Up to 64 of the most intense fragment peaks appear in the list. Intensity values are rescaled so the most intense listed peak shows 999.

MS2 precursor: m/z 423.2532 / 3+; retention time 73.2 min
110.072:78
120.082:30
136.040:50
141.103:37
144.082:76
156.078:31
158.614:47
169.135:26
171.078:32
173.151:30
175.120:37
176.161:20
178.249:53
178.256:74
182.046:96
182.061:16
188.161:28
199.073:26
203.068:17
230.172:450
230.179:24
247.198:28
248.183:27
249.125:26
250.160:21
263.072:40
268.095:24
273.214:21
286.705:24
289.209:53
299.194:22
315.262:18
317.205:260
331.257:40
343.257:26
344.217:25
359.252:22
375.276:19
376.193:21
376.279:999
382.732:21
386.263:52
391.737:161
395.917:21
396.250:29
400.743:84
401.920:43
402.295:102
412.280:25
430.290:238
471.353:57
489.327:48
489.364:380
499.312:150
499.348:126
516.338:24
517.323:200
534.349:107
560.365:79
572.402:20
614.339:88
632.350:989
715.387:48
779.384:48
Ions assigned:
mz,ion
376.279,y1+
632.350,b4+
230.172,cleaved tag
489.364,y2+
317.205,b1+
430.290,b2+
517.323,b3+
499.312,b3-H2O+
402.295,a2+
614.339,b4-H2O+
471.353,y2-H2O+
289.209,a1+
779.384,b5+
489.327,a3+
715.387,b5-CH4SO+
401.920,prec-CH4SO+++
263.072,int(DM(+15.99))
412.280,b2-H2O+
359.252,y1-NH3+
572.402,y3-CH4SO+
203.068,int(SD)
Potential peptides:
1. (+229.16)-SLSDM(+15.99)LK(+229.16) (confidence 99%)
PTMs: a TMT 6/10/11-plex tag on the N-terminus, oxidation on M5 and a TMT 6/10/11-plex tag on K7; Chemical formula: C49[13C]8H100N10[15N]2O17S; Theoretical neutral mass: 1266.7259 Da; Intensity explained: 70%; Cleavages seen: 6 of 6; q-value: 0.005; Protein: DNA-directed RNA polymerase subunit beta' (rpoC, Q250N9); Position in protein: 321-327; Order taken from the database: none

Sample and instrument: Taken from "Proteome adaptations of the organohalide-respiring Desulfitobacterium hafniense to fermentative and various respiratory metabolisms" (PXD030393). Biological source: Desulfitobacterium hafniense DCB-2. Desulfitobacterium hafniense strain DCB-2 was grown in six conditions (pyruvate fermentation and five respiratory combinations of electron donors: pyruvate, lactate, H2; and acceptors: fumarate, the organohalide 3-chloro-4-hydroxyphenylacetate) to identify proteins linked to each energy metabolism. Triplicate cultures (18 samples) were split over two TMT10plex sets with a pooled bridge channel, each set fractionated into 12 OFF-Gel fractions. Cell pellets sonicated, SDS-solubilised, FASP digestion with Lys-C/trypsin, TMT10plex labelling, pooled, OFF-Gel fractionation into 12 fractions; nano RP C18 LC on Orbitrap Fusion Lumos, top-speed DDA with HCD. The digest was prepared with trypsin. Acquisition details: instrument Orbitrap Fusion Lumos, fragmentation HCD.